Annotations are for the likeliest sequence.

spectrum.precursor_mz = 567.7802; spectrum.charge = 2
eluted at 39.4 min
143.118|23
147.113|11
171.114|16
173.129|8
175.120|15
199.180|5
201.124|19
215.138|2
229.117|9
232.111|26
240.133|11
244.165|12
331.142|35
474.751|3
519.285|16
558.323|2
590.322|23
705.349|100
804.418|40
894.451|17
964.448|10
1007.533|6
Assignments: 143.118 a2; 171.114 b2; 175.120 y1; 331.142 b3; 519.285 y5; 590.322 y6; 705.349 y7; 804.418 y8; 964.448 y9
ID: GLC[Carbamidomethyl]VN[Deamidated]ASAVSR
Match confidence: firm
Other candidates: none found
Molecular formula: C45H79N15O17S
Theoretical neutral mass: 1133.5499 Da
Error: -3.6 ppm
Cleavages seen: 6 of 10
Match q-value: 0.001
Organism: Homo sapiens
Stretches of unproven order: G1-L2, S7-S10

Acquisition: The analysed material came from Homo sapiens. Digestion: trypsin. Data were collected on Q Exactive.